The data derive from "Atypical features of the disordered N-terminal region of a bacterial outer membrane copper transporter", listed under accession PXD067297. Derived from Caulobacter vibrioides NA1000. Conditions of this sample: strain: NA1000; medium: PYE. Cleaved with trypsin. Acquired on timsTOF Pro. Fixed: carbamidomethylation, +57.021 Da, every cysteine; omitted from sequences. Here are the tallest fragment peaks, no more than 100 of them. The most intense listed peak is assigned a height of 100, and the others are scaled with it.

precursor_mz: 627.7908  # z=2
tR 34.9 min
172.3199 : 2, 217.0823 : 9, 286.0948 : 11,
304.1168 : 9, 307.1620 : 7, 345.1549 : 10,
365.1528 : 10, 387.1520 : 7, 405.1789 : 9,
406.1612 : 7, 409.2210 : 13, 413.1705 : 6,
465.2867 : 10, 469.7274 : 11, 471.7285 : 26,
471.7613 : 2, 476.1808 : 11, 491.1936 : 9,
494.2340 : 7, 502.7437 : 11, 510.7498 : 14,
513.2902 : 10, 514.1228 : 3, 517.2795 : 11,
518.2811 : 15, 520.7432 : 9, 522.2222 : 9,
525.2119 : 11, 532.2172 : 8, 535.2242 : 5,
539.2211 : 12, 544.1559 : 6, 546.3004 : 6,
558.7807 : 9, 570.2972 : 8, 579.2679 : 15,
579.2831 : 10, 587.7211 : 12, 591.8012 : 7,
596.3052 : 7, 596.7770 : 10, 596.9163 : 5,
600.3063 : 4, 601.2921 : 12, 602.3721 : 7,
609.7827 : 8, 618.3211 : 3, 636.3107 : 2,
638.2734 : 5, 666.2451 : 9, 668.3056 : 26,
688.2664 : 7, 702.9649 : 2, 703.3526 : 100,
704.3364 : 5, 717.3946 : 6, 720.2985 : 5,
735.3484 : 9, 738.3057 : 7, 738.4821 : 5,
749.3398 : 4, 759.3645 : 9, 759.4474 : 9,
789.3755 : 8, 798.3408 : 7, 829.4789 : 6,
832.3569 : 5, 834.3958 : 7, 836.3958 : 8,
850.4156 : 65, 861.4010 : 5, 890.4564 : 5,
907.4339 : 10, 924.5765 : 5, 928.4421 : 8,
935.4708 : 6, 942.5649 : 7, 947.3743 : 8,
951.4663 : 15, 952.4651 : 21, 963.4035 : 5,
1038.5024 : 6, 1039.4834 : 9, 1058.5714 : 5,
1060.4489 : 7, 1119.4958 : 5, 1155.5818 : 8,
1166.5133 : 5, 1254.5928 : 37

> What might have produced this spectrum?
TDSTFWDQVR
Reliability: very high, 99%

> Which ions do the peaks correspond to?
217.08  b2
304.12  b3
387.15  b4-H2O
510.75  y8-H2O²⁺
517.28  y4
703.35  y5
720.30  b6-H2O
738.31  b6
850.42  y6
951.47  y7
963.40  b8-H2O
1038.50  y8

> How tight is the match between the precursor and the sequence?
Theory gives m/z 627.7911; the error is then -0.5 ppm.

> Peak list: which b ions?
b2, b3 and b6.

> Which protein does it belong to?
Tryptophan halogenase (CCNA_01054, A0A0H3C8I7), residues 393 to 402.